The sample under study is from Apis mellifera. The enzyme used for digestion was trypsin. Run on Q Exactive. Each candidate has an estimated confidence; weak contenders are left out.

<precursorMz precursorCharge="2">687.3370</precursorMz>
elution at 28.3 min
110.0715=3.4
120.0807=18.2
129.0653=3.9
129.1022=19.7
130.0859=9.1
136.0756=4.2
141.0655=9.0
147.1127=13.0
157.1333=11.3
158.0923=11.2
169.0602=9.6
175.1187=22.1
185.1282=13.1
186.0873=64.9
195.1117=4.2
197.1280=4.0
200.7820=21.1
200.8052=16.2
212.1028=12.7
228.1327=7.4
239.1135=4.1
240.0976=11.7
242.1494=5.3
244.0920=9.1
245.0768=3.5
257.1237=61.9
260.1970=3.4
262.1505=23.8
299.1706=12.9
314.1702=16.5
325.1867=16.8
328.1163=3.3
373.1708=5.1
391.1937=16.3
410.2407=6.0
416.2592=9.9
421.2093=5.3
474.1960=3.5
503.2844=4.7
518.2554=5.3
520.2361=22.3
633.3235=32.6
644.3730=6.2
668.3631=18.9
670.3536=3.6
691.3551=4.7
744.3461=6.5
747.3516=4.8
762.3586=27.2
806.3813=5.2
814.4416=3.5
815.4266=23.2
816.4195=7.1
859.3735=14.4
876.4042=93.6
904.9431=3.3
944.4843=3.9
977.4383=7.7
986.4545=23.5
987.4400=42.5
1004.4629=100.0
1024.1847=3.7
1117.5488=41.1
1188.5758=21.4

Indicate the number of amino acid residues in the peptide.
12 residues.

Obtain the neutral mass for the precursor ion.
A neutral mass of 1372.659 Da follows from (m/z − 1.00728) × 2.

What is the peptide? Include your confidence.
ANALQNELEESR
Reliability: 99%
Alternatives: none in contention

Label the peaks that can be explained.
175.12 = y1, 262.15 = y2, 391.19 = y3, 520.24 = y4, 633.32 = y5, 762.36 = y6, 876.40 = y7, 1004.46 = y8, 1117.55 = y9, 1188.58 = y10, 186.09 = b2, 257.12 = b3, 744.35 = y6-18, 373.17 = y6-17(2+), 859.37 = y7-17, 986.45 = y8-18, 987.44 = y8-17, 169.06 = b2-17, 239.11 = b3-18, 240.10 = b3-17, 158.09 = a2, 157.13 = internal AL-28, 185.13 = internal AL, 242.15 = internal LQ, 244.09 = internal NE, 299.17 = internal NAL

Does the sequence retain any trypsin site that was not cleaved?
The peptide contains none.

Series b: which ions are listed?
b2 and b3.

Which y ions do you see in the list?
y1, y2, y3, y4, y5, y6, y7, y8, y9 and y10.